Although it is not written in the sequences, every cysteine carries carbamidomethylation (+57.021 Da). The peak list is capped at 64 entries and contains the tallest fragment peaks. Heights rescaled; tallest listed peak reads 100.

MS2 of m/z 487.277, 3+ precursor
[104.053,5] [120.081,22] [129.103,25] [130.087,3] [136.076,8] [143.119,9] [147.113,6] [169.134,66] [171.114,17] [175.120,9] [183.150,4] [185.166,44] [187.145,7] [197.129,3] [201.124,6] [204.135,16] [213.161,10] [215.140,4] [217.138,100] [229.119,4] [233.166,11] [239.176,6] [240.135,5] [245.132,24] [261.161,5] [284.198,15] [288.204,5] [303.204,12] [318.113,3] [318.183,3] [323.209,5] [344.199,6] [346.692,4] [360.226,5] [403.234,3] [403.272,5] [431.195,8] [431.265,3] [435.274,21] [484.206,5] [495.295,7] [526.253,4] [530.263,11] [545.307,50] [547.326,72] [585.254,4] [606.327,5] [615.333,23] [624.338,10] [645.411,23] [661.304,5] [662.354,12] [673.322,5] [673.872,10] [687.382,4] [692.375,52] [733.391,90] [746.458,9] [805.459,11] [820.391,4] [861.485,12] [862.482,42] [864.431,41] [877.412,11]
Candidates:
1) LVEEKDTPIFLR	near certain
PTMs: none; Chemical formula: C67H110N16O20; Theoretical neutral mass: 1458.8082 Da; Matched intensity: 20%; Cleavages seen: 9 of 11; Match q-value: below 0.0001
Fragment annotation:
ion	m/z
immonium F	120.081
y(1)	175.120
a(2)	185.166
b(2)	213.161
y(2)	288.204
y(5)++	323.209
y(3)	435.274
y(8)++	495.295
y(10)-H2O++	615.333
y(10)++	624.338
y(5)	645.411
y(11)++	673.872
y(6)	746.458
y(7)	861.485

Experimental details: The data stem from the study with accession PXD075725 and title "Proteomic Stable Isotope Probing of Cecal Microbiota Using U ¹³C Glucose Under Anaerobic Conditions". Cleavage enzyme: trypsin. MS/MS on Orbitrap Fusion Lumos, fragmentation by HCD.